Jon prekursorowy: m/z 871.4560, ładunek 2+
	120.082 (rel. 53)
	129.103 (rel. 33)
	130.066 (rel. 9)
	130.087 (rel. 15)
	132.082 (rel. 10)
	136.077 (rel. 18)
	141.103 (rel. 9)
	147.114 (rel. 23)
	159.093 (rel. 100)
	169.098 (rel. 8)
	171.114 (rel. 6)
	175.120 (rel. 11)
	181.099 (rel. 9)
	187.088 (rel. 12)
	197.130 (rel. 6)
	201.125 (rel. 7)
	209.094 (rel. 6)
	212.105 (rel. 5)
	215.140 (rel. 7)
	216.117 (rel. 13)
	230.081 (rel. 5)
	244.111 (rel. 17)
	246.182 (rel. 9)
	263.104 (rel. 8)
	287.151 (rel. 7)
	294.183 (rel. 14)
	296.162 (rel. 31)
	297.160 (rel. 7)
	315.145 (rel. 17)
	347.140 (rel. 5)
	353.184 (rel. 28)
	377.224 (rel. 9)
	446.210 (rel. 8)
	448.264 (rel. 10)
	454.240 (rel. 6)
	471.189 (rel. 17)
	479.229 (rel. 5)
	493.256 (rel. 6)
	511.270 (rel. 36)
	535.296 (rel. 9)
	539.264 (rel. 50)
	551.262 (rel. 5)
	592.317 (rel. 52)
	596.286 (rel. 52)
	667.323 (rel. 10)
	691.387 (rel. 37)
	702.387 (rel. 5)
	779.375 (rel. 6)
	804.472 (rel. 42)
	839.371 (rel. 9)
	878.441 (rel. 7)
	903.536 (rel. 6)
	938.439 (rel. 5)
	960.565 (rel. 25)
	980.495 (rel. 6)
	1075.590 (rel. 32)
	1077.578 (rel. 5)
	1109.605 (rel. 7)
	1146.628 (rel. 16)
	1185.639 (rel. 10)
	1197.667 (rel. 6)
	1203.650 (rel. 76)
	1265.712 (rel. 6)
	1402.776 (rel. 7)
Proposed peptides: {"(pyro)-QIAGWGADGVIVGSAMVK": "99%"}
Formula: C78H124N20O23S
Cleavages seen: 15 of 17
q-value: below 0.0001
Measured neutral mass: 1740.897 Da
Ion assignments:
- 129.103: y1-H2O
- 130.087: y1-NH3
- 147.114: y1
- 159.093: immonium W
- 197.130: a2
- 244.111: internal GW
- 246.182: y2
- 296.162: b3
- 315.145: internal AGW
- 347.140: internal GSAM
- 353.184: b4
- 377.224: y3
- 448.264: y4
- 511.270: a5
- 535.296: y5
- 539.264: b5
- 592.317: y6
- 596.286: b6
- 667.323: b7
- 691.387: y7
- 804.472: y8
- 839.371: b9
- 903.536: y9
- 938.439: b10
- 960.565: y10
- 1075.590: y11
- 1146.628: y12
- 1185.639: y13-H2O
- 1203.650: y13

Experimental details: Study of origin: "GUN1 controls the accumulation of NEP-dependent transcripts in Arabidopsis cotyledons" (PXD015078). In terms of species, the sample is from Arabidopsis thaliana. Soluble protein extracts from 6-day-old seedlings grown on plates with or without the plastid translation inhibitor lincomycin were analysed by DDA proteomics to find chloroplast transit peptide fragments. Wild type and gun1 mutants were compared; the runs here are wild type (Col-0) only. Sample conditions: strain: Col-0; genotype: wild type; material: seedlings (cotyledons); treatment: lincomycin; time: 6 days after sowing; extract: soluble protein fraction. The digestion used trypsin. Instrument | Q Exactive.